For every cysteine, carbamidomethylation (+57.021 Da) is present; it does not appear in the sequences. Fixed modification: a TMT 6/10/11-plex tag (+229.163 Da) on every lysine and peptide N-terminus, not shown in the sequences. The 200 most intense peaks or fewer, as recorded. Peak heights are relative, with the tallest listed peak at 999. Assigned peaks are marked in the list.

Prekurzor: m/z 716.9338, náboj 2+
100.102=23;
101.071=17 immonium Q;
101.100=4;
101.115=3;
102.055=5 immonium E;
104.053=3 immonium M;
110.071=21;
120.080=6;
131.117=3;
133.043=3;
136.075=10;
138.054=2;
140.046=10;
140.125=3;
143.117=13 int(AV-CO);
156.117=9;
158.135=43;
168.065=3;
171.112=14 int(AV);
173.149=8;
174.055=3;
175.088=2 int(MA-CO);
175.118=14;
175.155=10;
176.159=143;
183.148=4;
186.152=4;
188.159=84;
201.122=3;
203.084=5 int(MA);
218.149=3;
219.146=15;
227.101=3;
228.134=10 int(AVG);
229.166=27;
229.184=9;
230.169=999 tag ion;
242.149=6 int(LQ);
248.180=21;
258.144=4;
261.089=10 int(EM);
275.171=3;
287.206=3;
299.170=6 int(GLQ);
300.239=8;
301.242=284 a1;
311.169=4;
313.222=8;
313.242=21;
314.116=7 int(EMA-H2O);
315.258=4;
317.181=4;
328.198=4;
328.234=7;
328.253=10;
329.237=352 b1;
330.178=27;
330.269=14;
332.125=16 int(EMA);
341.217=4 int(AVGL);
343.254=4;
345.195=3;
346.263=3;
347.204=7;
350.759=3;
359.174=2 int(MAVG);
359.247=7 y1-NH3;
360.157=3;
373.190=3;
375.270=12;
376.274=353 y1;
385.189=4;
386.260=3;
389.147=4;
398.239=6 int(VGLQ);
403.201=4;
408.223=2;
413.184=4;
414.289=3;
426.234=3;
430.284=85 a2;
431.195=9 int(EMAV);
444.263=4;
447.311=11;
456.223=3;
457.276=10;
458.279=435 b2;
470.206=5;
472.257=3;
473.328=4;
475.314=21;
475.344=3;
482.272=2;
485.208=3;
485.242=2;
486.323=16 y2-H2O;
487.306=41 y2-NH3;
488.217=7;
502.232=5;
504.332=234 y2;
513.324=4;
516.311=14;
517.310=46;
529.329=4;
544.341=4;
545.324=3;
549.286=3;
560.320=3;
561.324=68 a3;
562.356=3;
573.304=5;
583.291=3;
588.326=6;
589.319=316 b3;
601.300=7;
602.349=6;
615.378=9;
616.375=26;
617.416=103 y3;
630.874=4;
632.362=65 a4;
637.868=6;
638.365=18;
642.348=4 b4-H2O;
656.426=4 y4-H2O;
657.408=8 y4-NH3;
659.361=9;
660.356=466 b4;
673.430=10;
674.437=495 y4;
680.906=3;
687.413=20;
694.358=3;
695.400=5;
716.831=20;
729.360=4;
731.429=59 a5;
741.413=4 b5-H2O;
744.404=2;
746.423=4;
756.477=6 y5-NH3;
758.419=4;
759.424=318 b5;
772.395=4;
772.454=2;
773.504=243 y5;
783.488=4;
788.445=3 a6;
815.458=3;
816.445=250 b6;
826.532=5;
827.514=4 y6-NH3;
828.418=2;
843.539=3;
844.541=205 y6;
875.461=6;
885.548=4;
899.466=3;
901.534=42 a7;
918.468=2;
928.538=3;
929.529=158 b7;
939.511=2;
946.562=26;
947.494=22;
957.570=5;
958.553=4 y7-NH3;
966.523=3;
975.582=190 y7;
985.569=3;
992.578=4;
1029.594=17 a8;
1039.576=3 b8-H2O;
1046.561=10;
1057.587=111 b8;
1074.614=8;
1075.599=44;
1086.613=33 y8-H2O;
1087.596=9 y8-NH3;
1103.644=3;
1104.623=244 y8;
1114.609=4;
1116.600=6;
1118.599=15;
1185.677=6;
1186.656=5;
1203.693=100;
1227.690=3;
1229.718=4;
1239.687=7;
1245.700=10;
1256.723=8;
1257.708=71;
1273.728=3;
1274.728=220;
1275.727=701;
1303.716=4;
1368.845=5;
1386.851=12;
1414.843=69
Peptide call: VEMAVGLQK, very strong
Modified residues: only the fixed ones | Elemental formula: C58[13C]8H115N13[15N]2O17S | Theoretical neutral mass: 1431.8525 Da | Matched intensity: 72% | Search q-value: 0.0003 | Precursor neutral mass: 1431.853 Da | Order not fixed by the main ion series: none

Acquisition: Species: Nematostella vectensis. Experimental condition: material: decellularized mesoglea (extracellular matrix). Protease used: trypsin. Instrument: Q Exactive.